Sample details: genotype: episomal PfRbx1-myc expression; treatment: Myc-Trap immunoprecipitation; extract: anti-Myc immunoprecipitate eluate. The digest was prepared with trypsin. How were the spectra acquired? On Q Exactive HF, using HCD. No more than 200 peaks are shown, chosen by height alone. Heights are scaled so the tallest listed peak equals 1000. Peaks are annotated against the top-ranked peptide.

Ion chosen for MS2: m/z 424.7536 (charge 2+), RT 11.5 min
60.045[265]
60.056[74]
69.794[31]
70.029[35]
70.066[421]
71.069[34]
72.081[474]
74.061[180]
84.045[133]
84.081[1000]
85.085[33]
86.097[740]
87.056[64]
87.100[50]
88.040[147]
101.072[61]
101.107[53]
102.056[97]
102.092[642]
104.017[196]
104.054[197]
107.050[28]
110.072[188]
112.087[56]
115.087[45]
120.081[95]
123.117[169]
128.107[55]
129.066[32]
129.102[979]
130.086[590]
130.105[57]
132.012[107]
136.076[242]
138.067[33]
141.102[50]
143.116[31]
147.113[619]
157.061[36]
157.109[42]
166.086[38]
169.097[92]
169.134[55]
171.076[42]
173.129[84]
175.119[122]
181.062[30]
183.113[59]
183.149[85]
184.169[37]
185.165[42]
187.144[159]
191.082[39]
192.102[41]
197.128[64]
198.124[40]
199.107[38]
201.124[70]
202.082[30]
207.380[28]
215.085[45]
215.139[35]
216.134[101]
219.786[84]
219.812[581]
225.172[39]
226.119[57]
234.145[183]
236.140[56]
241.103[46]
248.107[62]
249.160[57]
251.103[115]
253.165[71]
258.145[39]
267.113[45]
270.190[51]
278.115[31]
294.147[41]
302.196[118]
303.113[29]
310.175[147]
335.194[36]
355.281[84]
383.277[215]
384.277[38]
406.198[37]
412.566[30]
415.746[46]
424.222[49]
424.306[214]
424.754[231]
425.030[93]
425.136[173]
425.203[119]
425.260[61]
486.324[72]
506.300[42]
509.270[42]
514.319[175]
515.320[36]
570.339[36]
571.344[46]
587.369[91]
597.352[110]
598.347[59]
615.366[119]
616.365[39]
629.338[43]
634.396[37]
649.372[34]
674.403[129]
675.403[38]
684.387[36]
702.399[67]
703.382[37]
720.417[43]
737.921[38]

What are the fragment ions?
y1+ (147.113), y2+ (234.145), y3+ (335.194), b2+ (270.190), b3+ (383.277), b4+ (514.319), b5+ (615.366), b6+ (702.399), y1-H2O+ (129.102), y1-NH3+ (130.086), y2-H2O+ (216.134), b2-NH3+ (253.165), b5-H2O+ (597.352), b6-H2O+ (684.387), a3+ (355.281), a4+ (486.324), a5+ (587.369), a6+ (674.403), parent-H2O++ (415.746), parent++ (424.754), imm(S) (60.045), imm(T) (74.061), imm(K-NH3) (84.081), imm(L/I) (86.097), imm(K) (101.107), imm(M) (104.054), imm(R-NH3) (112.087), imm(K-NH3) 13C (85.085), imm(L/I) 13C (87.100), y1-H2O+ 13C (130.105), b3+ 13C (384.277), b4+ 13C (515.320), b5+ 13C (616.365), a6+ 13C (675.403)

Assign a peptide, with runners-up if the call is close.
RLIMTSK, probability 0.99

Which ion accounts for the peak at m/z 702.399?
The peak at m/z 702.399 belongs to b6+, i.e. the first 6 residues (RLIMTS), charge 1+.

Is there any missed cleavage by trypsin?
Yes, 1; the enzyme did not cut after R1.